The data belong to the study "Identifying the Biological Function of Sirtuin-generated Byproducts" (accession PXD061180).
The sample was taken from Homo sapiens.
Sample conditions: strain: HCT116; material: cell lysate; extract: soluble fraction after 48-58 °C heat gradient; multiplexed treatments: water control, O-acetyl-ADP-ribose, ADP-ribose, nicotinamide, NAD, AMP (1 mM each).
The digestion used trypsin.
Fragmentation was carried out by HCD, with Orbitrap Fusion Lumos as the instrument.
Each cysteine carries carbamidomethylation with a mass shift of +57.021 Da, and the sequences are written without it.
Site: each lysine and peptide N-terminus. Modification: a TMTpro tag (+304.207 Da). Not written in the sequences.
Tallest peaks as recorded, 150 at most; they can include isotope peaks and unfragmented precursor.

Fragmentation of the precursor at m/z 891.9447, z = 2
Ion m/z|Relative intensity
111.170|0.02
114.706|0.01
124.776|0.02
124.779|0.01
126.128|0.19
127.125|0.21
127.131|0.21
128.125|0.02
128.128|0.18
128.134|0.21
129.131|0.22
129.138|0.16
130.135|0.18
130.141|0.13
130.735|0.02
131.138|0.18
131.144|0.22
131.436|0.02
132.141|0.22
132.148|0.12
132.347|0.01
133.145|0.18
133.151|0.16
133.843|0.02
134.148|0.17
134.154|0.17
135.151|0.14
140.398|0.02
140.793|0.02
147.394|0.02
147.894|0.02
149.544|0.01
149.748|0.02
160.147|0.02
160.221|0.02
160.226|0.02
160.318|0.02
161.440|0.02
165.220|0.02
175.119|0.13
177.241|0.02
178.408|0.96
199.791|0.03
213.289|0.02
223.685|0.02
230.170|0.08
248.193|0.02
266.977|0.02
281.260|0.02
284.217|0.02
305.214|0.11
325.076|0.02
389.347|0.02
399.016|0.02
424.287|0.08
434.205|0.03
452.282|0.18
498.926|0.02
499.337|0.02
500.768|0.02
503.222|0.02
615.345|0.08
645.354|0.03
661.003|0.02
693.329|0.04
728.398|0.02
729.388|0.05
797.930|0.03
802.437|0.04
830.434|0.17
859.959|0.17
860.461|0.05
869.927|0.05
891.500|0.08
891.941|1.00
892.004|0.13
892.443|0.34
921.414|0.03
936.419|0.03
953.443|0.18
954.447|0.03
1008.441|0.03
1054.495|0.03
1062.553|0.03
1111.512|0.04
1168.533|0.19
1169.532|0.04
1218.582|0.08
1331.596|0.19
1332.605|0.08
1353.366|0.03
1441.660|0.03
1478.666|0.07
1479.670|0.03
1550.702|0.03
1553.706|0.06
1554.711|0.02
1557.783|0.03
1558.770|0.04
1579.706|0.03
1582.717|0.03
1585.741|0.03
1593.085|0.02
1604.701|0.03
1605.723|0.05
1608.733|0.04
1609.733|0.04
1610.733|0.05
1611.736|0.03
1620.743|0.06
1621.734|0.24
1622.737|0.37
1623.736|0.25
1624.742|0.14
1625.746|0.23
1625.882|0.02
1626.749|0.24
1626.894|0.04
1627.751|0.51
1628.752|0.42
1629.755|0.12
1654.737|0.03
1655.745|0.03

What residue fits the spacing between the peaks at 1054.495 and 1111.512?
The distance between the peaks is 57.017, which fits the residue mass of glycine (G), 57.021.

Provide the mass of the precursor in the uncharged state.
The value is 1781.875 Da, the product of (m/z − 1.00728) and 2.

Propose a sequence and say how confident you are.
FYGGTPYGGQFER
Estimated probability: 0.99

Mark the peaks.
- 891.941: precursor^2
- 892.443: precursor^2 isotope
- 132.141: tag reporter
- 129.131: tag reporter
- 131.144: tag reporter
- 128.134: tag reporter
- 127.131: tag reporter
- 127.125: tag reporter
- 126.128: tag reporter
- 1168.533: y11
- 1331.596: y12
- 131.138: tag reporter
- 452.282: b1
- 130.135: tag reporter
- 128.128: tag reporter
- 953.443: y8
- 133.145: tag reporter
- 134.148: tag reporter
- 830.434: b5
- 134.154: tag reporter
- 129.138: tag reporter
- 133.151: tag reporter
- 135.151: tag reporter
- 130.141: tag reporter
- 175.119: y1
- 132.148: tag reporter
- 305.214: cleaved tag
- 1332.605: y12 isotope
- 615.345: b2
- 424.287: a1
- 729.388: b4
- 802.437: a5
- 1169.532: y11 isotope
- 693.329: y6
- 1111.512: y10
- 936.419: y8-NH3
- 954.447: y8 isotope
- 1054.495: y9
- 434.205: y3-NH3
- 503.222: internal-PYGGQ
- 128.125: tag reporter